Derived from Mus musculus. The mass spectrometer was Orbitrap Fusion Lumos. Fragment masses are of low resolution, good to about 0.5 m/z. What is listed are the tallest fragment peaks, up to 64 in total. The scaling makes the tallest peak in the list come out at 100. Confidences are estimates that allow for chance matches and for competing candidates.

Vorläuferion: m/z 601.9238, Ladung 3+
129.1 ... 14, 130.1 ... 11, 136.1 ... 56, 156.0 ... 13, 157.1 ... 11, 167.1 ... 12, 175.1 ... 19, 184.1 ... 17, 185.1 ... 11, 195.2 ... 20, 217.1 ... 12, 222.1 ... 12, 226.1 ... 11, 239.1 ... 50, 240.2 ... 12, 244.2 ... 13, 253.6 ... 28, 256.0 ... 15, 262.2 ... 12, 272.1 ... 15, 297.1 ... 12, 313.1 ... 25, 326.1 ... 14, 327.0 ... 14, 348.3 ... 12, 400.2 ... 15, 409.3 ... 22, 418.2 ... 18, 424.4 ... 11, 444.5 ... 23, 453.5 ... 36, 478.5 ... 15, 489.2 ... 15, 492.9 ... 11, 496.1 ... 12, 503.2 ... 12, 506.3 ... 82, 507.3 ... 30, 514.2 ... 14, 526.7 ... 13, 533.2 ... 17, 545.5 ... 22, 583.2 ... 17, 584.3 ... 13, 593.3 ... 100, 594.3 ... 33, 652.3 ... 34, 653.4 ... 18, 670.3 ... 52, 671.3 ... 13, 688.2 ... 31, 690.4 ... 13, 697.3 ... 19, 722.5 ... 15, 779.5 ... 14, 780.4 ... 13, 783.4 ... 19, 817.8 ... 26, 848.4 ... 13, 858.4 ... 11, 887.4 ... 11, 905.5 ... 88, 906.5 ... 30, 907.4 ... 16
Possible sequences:
* THSTSSSIGS[Phospho]GESPFSR, probability 99%
PTMs: phosphorylation on S10
Precursor error: +1.3 ppm
Share of listed intensity explained: 47%
Species: Mus musculus
Precursor neutral mass: 1802.750 Da
Matched peaks:
129.1 ... 14 n/a, 130.1 ... 11 n/a, 136.1 ... 56 n/a, 156.0 ... 13 n/a, 157.1 ... 11 n/a, 167.1 ... 12 n/a, 175.1 ... 19 y1, 184.1 ... 17 n/a, 185.1 ... 11 n/a, 195.2 ... 20 n/a, 217.1 ... 12 n/a, 222.1 ... 12 n/a, 226.1 ... 11 n/a, 239.1 ... 50 b2, 240.2 ... 12 n/a, 244.2 ... 13 y2-H2O, 253.6 ... 28 y4++, 256.0 ... 15 n/a, 262.2 ... 12 y2, 272.1 ... 15 n/a, 297.1 ... 12 n/a, 313.1 ... 25 n/a, 326.1 ... 14 b3, 327.0 ... 14 n/a, 348.3 ... 12 n/a, 400.2 ... 15 n/a, 409.3 ... 22 y3, 418.2 ... 18 n/a, 424.4 ... 11 n/a, 444.5 ... 23 n/a, 453.5 ... 36 y9-H3PO4++, 478.5 ... 15 n/a, 489.2 ... 15 y4-NH3, 492.9 ... 11 b11-H3PO4++, 496.1 ... 12 n/a, 503.2 ... 12 n/a, 506.3 ... 82 y4, 507.3 ... 30 y4 isotope, 514.2 ... 14 b5, 526.7 ... 13 n/a, 533.2 ... 17 n/a, 545.5 ... 22 n/a, 583.2 ... 17 b6-H2O, 584.3 ... 13 n/a, 593.3 ... 100 y5, 594.3 ... 33 y5 isotope, 652.3 ... 34 n/a, 653.4 ... 18 n/a, 670.3 ... 52 b7-H2O, 671.3 ... 13 b7-H2O isotope, 688.2 ... 31 b7, 690.4 ... 13 n/a, 697.3 ... 19 n/a, 722.5 ... 15 y6, 779.5 ... 14 y7, 780.4 ... 13 n/a, 783.4 ... 19 y15++, 817.8 ... 26 n/a, 848.4 ... 13 y8-H3PO4, 858.4 ... 11 b9, 887.4 ... 11 n/a, 905.5 ... 88 n/a, 906.5 ... 30 n/a, 907.4 ... 16 n/a